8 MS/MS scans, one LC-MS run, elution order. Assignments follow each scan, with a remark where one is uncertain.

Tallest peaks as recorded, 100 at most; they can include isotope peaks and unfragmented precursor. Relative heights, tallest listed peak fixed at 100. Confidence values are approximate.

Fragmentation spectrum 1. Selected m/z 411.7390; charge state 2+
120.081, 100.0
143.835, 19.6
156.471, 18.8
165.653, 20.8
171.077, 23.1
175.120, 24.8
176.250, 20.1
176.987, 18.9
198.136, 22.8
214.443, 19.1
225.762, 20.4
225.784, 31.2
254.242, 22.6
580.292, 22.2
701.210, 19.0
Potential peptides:
  [+42.0106]-AGALHRR	45%
Observed mass: 821.463 Da
Peak annotations: b_2 at 171.077, y_1 at 175.120

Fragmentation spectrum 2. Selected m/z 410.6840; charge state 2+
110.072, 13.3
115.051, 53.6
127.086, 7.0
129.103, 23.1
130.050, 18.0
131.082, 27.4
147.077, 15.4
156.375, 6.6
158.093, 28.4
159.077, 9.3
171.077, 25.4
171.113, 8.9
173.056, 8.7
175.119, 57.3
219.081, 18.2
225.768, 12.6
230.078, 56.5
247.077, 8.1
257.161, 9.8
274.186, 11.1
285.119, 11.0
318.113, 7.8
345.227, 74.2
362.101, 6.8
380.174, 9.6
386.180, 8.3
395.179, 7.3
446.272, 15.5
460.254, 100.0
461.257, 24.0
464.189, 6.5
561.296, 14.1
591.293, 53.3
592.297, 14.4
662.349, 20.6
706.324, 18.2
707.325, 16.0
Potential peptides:
  GGDMDAVR	95%
Molecular formula: C31H53N11O13S
Observed mass: 819.353 Da
Order not fixed by the main ion series: none
Peak annotations: b_2 at 115.051, y_1-17 at 158.093, internal AV at 171.113, internal GD at 173.056, y_1 at 175.119, internal DM-28 at 219.081, b_3 at 230.078, internal DM at 247.077, y_2-17 at 257.161, y_2 at 274.186, internal MDA at 318.113, y_3 at 345.227, internal DMD at 362.101, y_4 at 460.254, y_4 M+1 at 461.257, y_5 at 591.293, y_5 M+1 at 592.297, y_6 at 706.324, y_6 M+1 at 707.325

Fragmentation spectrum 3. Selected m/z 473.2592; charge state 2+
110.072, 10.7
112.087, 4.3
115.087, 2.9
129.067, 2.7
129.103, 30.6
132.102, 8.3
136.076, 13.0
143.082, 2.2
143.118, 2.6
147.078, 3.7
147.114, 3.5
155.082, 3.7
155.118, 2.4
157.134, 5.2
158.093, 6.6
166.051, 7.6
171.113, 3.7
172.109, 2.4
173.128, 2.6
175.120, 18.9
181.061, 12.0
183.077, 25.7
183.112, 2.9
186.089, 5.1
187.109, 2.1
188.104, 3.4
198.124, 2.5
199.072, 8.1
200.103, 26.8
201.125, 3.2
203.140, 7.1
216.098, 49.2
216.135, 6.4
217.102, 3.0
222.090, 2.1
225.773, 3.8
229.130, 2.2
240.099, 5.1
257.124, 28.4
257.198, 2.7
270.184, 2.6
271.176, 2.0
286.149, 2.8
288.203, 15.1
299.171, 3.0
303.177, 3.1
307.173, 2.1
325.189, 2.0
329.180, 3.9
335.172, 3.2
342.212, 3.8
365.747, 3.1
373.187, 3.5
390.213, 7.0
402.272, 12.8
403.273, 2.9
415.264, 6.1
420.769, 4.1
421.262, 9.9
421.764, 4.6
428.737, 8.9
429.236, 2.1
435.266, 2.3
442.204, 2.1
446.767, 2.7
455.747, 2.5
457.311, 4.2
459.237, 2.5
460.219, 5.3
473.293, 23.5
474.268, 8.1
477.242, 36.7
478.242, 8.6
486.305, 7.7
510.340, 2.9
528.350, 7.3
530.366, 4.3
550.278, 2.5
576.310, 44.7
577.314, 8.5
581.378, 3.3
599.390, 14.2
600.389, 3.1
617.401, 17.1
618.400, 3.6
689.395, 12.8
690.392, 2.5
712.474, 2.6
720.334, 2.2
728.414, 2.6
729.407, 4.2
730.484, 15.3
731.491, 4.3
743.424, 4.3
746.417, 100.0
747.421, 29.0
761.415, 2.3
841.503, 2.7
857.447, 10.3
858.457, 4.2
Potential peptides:
  AQGLVSSGAR	99%
Molecular formula: C38H68N14O14
Observed mass: 944.504 Da
Order not fixed by the main ion series: A1-Q2, G8-A9
Peak annotations: R-17 immonium at 112.087, internal GA at 129.067, internal GL-28 at 143.118, y_1-17 at 158.093, internal GL at 171.113, a_2 at 172.109, y_1 at 175.120, b_2-17 at 183.077, internal QG at 186.089, internal VS at 187.109, b_2 at 200.103, internal SGA at 216.098, internal SGA M+1 at 217.102, a_3 at 229.130, b_3-17 at 240.099, b_3 at 257.124, internal GLV at 270.184, y_3-17 at 286.149, internal QGL at 299.171, y_3 at 303.177, y_4-17 at 373.187, y_4 at 390.213, y_9-18^2 at 428.737, y_9-18^2 M+1 at 429.236, y_5-18 at 459.237, y_5-17 at 460.219, y_5 at 477.242, y_5 M+1 at 478.242, y_6 at 576.310, y_6 M+1 at 577.314, y_7 at 689.395, y_8-18 at 728.414, y_8 at 746.417, y_8 M+1 at 747.421, y_9-17 at 857.447, y_9-17 M+1 at 858.457

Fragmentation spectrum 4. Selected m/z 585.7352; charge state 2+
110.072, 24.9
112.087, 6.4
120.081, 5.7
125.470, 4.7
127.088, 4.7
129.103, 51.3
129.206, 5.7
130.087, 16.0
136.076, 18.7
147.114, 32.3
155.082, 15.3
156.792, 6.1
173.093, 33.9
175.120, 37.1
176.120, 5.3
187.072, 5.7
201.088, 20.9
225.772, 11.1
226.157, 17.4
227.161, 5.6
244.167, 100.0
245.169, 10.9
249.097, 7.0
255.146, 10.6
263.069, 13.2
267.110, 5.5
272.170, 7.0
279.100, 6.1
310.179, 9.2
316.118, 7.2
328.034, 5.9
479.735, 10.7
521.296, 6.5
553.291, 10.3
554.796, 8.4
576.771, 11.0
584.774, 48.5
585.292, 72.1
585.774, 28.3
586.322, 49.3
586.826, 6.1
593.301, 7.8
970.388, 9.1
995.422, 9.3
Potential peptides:
  AEDM[+15.9949]DAYDPK	85%
Molecular formula: C48H71N11O21S
Observed mass: 1169.456 Da
Order not fixed by the main ion series: A1-E2, M4-D5, A6-D8
Peak annotations: y_1-18 at 129.103, y_1-17 at 130.087, Y immonium at 136.076, y_1 at 147.114, a_2 at 173.093, internal DA at 187.072, b_2 at 201.088, y_2-18 at 226.157, y_2-18 M+1 at 227.161, y_2 at 244.167, y_2 M+1 at 245.169, internal DM[+15.9949] at 263.069, internal YD at 279.100, b_3 at 316.118, y_5 at 593.301, y_8 at 970.388

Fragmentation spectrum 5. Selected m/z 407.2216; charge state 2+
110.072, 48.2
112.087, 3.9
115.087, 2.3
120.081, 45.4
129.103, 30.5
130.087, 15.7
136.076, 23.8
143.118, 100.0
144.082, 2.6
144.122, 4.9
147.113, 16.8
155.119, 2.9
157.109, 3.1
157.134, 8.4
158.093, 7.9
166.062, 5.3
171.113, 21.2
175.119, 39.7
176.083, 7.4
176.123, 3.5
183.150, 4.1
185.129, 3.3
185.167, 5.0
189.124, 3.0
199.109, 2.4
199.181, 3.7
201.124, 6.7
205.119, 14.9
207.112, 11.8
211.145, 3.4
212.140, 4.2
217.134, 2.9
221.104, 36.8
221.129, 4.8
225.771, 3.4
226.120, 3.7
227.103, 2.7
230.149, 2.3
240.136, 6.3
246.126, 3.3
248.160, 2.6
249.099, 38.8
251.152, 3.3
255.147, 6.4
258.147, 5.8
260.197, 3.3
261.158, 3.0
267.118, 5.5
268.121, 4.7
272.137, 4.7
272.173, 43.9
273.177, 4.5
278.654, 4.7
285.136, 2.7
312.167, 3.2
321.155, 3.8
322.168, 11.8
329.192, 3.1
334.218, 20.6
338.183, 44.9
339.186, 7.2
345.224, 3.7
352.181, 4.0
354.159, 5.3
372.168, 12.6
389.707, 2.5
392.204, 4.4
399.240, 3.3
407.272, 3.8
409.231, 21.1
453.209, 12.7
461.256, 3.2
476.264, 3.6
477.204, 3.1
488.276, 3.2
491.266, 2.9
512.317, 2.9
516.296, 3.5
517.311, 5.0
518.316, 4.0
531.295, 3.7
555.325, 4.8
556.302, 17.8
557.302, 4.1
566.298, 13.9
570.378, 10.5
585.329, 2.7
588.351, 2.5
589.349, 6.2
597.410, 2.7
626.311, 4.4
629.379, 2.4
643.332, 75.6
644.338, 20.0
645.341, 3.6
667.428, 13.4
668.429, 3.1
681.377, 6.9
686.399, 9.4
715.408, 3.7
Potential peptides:
  GLSFHPR	55%
Observed mass: 812.429 Da
Peak annotations: H immonium at 110.072, R-17 immonium at 112.087, F immonium at 120.081, a_2 at 143.118, a_2 M+1 at 144.122, y_1-18 at 157.109, y_1-17 at 158.093, b_2 at 171.113, y_1 at 175.119, y_1 M+1 at 176.123, internal LS at 201.124, a_3 at 230.149, b_3-18 at 240.136, y_2-17 at 255.147, b_3 at 258.147, y_2 at 272.173, y_2 M+1 at 273.177, y_4^2 at 278.654, internal FH at 285.136, y_5^2 at 322.168, internal SFH-18 at 354.159, internal SFH at 372.168, y_3-17 at 392.204, y_3 at 409.231, y_4 at 556.302, y_4 M+1 at 557.302, y_5-17 at 626.311, y_5 at 643.332, y_5 M+1 at 644.338, y_5 M+2 at 645.341

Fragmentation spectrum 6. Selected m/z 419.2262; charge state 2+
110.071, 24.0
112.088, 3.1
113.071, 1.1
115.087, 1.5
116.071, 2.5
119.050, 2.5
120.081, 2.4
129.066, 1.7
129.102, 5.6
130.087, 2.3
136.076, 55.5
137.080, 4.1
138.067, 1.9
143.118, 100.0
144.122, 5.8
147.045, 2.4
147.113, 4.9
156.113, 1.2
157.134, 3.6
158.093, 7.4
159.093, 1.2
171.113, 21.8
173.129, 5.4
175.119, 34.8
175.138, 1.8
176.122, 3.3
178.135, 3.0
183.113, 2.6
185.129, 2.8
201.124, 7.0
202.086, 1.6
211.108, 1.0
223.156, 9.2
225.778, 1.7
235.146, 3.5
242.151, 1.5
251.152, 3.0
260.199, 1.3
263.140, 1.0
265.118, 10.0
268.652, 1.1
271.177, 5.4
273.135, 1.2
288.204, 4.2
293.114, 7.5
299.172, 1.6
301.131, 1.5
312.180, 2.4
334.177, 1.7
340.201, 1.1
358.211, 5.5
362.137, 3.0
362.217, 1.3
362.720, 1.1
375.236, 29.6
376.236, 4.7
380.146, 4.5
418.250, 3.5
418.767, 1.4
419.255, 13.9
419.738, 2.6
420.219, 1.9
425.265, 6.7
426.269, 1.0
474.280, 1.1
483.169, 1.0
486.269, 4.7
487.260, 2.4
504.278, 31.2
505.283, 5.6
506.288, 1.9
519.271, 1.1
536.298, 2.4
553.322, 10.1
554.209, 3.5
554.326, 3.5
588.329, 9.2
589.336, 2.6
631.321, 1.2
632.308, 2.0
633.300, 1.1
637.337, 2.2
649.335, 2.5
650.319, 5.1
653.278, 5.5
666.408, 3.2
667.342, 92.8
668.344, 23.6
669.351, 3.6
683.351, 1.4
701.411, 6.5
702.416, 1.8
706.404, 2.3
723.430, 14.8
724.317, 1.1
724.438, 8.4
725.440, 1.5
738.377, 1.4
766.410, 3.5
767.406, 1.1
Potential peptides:
  AVYESLR	95%
Molecular formula: C37H60N10O12
Observed mass: 836.438 Da
Order not fixed by the main ion series: none
Peak annotations: R-17 immonium at 112.088, Y immonium at 136.076, Y immonium M+1 at 137.080, a_2 at 143.118, a_2 M+1 at 144.122, y_1-17 at 158.093, b_2 at 171.113, internal SL-28 at 173.129, y_1 at 175.119, y_1 M+1 at 176.122, internal SL-18 at 183.113, internal SL at 201.124, internal VY-28 at 235.146, internal VY at 263.140, internal YE-28 at 265.118, y_2-17 at 271.177, y_2 at 288.204, internal YE at 293.114, b_3 at 334.177, y_3-17 at 358.211, internal YES-18 at 362.137, y_3 at 375.236, y_3 M+1 at 376.236, internal YES at 380.146, y_4-18 at 486.269, y_4 at 504.278, y_4 M+1 at 505.283, y_4 M+2 at 506.288, y_5-18 at 649.335, y_5-17 at 650.319, y_5 at 667.342, y_5 M+1 at 668.344, y_5 M+2 at 669.351, y_6 at 766.410

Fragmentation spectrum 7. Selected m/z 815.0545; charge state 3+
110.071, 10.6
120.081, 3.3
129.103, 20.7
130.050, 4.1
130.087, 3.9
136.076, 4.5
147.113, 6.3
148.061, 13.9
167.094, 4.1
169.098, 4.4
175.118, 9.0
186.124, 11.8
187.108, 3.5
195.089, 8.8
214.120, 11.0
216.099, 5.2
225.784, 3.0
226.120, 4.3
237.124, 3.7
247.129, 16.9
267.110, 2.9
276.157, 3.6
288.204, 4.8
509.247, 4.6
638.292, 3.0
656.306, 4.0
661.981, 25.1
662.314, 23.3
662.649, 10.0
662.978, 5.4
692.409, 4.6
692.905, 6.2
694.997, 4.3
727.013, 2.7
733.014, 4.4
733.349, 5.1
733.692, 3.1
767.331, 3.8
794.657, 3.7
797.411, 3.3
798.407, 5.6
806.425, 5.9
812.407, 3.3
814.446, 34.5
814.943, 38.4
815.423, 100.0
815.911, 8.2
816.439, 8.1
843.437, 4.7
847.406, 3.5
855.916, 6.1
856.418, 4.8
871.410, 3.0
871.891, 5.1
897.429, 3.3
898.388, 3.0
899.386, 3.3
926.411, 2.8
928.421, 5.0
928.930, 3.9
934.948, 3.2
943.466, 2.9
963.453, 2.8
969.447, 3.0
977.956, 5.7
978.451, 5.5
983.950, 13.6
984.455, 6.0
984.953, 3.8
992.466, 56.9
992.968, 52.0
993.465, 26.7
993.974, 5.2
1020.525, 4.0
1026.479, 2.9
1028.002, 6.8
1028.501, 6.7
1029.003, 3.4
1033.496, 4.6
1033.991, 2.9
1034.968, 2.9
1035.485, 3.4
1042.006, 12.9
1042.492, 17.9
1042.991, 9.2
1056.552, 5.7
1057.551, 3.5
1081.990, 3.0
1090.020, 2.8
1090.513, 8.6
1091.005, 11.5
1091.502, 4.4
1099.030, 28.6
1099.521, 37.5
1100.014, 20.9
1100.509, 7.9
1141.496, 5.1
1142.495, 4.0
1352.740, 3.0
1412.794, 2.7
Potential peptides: unknown
Observed mass: 2442.142 Da

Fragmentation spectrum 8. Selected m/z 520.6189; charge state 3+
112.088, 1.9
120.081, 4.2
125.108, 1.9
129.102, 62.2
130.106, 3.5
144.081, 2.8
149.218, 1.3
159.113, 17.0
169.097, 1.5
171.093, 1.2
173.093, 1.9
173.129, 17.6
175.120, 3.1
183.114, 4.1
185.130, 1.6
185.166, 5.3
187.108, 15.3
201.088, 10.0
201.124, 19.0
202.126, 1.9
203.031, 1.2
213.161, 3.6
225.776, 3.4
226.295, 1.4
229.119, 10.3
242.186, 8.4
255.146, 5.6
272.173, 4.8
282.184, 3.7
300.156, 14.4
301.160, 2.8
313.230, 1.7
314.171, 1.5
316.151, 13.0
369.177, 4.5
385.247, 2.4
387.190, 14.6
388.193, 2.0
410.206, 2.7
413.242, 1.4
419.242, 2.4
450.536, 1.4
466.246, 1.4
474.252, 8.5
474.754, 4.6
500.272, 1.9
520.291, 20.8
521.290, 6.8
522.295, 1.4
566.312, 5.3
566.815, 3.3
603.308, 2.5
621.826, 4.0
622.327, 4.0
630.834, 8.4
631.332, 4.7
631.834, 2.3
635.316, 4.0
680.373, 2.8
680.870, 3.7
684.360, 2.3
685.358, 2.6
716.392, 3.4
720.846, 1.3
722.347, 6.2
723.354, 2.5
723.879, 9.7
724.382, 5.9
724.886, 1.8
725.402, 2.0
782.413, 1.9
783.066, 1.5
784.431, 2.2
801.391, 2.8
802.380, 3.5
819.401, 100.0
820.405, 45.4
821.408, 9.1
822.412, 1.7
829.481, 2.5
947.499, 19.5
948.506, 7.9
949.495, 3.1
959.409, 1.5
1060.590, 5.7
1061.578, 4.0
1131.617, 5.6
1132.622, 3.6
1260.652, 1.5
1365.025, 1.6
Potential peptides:
  IVSEASSSSSPKKPR	85%
Molecular formula: C65H114N20O24
Observed mass: 1558.835 Da
Order not fixed by the main ion series: S6-K13
Peak annotations: R-17 immonium at 112.088, y_1 at 175.120, a_2 at 185.166, b_2 at 213.161, y_2-17 at 255.146, y_2 at 272.173, b_3-18 at 282.184, b_5 at 500.272, y_11^2 at 566.312, y_11^2 M+1 at 566.815, y_12-18^2 at 621.826, y_12-17^2 at 622.327, y_12^2 at 630.834, y_12^2 M+1 at 631.332, y_12^2 M+2 at 631.834, b_14-18^2 at 684.360, y_14^2 at 723.879, y_14^2 M+1 at 724.382, y_14^2 M+2 at 724.886, y_11 at 1131.617, y_11 M+1 at 1132.622, y_12 at 1260.652

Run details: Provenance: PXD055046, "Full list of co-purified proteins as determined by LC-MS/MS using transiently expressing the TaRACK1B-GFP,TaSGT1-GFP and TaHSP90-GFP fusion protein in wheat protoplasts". organism=Triticum aestivum. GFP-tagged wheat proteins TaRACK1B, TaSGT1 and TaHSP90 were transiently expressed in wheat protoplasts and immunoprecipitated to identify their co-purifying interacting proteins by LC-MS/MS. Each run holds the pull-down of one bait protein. Recorded for this sample: material: protoplasts; genotype: transient expression of TaSGT1-GFP; treatment: bait TaSGT1-GFP; time: 16 h after transfection; extract: immunoprecipitation eluate. Proteins were subjected to digestion with trypsin. Peptides were fragmented with HCD.